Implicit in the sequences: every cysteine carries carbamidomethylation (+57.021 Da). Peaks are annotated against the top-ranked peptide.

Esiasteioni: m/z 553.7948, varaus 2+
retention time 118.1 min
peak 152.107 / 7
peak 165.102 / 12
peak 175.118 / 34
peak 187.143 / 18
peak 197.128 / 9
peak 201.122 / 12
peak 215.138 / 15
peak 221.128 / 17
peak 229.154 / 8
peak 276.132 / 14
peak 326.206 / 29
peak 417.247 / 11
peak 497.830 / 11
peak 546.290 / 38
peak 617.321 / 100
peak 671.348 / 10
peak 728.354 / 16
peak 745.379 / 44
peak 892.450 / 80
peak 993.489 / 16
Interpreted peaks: 175.118 (y1 +R), 417.247 (y3 +LE), 546.290 (y4 +E), 617.321 (y5 +A), 745.379 (y6 +Q), 892.450 (y7 +F), 993.489 (y8 +T), 215.138 (b2 +LT), 728.354 (y6-NH3), 197.128 (b2-H2O), 187.143 (a2), 276.132 (int(FQ))
Candidate: LTFQAELER - confident
Modified residues: none; Elemental formula: C49H79N13O16; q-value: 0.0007

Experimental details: Sample conditions: organism: Trichodesmium; material: colonies of mixed morphology; setting: open ocean surface, subtropical Atlantic; extract: SDS protein extract, tryptic digest. Digestion was done with trypsin. Data acquired on Q Exactive HF.